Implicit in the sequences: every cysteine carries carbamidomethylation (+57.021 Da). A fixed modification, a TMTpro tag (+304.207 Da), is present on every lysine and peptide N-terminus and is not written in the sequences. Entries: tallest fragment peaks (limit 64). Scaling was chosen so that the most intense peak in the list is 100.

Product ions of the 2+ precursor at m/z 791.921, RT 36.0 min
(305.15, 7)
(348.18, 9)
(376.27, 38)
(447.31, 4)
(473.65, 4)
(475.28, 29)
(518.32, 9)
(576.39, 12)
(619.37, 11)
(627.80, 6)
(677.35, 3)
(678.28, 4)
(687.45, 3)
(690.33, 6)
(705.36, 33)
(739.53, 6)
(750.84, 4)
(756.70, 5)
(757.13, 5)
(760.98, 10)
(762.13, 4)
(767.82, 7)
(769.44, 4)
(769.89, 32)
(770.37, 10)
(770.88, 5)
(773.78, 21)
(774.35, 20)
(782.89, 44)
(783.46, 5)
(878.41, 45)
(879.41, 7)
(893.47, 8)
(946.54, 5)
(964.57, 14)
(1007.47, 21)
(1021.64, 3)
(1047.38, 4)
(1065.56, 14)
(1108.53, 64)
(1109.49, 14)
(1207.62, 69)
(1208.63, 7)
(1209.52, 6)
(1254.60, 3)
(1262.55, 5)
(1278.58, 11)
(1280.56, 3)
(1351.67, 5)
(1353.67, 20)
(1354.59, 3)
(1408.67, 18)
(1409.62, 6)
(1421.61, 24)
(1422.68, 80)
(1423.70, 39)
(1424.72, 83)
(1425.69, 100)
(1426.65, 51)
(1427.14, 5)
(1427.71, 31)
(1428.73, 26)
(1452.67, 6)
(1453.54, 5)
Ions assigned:
- a1, 348.18
- b1, 376.27
- a2, 447.31
- b2, 475.28
- y5, 518.32
- b3, 576.39
- y6, 619.37
- a4, 677.35
- b4-H2O, 687.45
- y7, 690.33
- b4, 705.36
- b5-H2O or y8-NH3, 774.35
- p-H2O++, 782.89
- y9, 878.41
- y9 isotope, 879.41
- b6, 893.47
- b7-H2O, 946.54
- b7, 964.57
- y10, 1007.47
- b8, 1065.56
- y11, 1108.53
- y11 isotope, 1109.49
- y12, 1207.62
- y12 isotope, 1208.63
- b11-H2O, 1262.55
- b11, 1280.56
- b12, 1408.67
- b12 isotope, 1409.62
Peptide call: AVTESTATGSAQR (confidence 0.99)
Molecular formula: C58[13C]7H112N18[15N]2O25; Monoisotopic mass: 1581.8283 Da; Intensity explained: 45%; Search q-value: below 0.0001; Source protein: L-fuco-beta-pyranose dehydrogenase (KY5_7377, A0A291QLS4); Organism: Streptomyces formicae

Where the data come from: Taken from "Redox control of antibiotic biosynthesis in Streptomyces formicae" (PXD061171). Sample origin: Streptomyces formicae. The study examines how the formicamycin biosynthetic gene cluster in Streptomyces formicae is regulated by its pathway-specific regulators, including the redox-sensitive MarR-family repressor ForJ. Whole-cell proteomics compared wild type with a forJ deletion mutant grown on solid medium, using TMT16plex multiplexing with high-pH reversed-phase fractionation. Conditions of this sample: material: whole-cell biomass; medium: SFM agar; time: 5 days growth. The digesting enzyme was trypsin. Mass spectrometer Orbitrap Eclipse, fragmentation CID. The fragment scans are low resolution (about ±0.5 m/z).